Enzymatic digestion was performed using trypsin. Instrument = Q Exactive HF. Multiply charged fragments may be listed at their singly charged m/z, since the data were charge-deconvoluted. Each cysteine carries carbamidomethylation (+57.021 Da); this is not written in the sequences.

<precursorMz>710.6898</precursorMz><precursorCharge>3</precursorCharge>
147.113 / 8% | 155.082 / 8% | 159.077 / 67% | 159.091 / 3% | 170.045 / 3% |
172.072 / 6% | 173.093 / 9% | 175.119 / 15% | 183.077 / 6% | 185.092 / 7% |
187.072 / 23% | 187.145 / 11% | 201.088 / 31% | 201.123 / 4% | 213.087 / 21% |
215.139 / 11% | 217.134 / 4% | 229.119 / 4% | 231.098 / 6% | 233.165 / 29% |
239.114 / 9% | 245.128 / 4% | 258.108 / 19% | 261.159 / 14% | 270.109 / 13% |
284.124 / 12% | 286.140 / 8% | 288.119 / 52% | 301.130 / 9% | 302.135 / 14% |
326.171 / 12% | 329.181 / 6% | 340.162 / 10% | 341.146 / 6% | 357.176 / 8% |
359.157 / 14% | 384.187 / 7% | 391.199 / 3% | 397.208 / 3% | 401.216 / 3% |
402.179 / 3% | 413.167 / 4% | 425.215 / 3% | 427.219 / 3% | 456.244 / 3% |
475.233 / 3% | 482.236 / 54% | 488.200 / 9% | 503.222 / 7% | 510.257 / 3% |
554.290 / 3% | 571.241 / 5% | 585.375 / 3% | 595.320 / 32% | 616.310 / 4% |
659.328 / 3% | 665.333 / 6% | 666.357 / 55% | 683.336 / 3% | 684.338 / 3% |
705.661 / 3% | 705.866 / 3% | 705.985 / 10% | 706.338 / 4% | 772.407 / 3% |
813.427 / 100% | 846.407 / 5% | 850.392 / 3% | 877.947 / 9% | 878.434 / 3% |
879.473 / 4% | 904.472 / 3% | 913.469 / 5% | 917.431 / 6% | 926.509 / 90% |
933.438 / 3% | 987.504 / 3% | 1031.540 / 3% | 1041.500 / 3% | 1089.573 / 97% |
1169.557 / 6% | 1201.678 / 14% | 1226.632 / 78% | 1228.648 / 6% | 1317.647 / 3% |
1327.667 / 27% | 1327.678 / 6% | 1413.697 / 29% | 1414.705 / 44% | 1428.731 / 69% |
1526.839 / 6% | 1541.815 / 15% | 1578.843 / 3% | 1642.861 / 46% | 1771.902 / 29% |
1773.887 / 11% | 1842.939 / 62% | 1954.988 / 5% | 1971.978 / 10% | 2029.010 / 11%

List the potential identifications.
TGEAETITTHYLFALGSYR, probability 99%

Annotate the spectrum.
159.08 b2, 173.09 internal-EA-CO, 175.12 y1, 183.08 internal-EA-H2O, 187.07 internal-GE, 187.15 internal-TI-CO, 201.09 internal-EA, 213.09 internal-ET-H2O, 215.14 internal-TI, 231.10 internal-ET, 233.17 internal-LF-CO, 239.11 internal-TH, 258.11 internal-GEA, 261.16 internal-LF, 270.11 b3-H2O, 284.12 internal-AET-H2O, 288.12 b3, 301.13 internal-HY, 302.14 internal-AET, 329.18 internal-ALGS, 340.16 internal-TTH, 341.15 b4-H2O, 359.16 b4, 402.18 internal-THY, 425.22 y3, 482.24 y4, 488.20 b5, 503.22 internal-TTHY, 571.24 b6-H2O, 595.32 y5, 666.36 y6, 705.87 y12-H2O^2, 813.43 y7, 877.95 y15-NH3^2, 913.47 y16-NH3^2, 926.51 y8, 1089.57 y9, 1226.63 y10, 1327.68 y11, 1428.73 y12, 1541.82 y13, 1642.86 y14, 1771.90 y15, 1842.94 y16, 1971.98 y17, 2029.01 y18

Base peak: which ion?
Ion: y7. m/z: 813.427. Corresponds to the last 7 residues (FALGSYR), charge 1+.

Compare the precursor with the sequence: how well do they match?
Theoretical m/z 710.6883; mass error +2.2 ppm.

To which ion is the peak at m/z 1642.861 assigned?
The signal at m/z 1642.861 corresponds to y14, namely the last 14 residues (TITTHYLFALGSYR), charge 1+.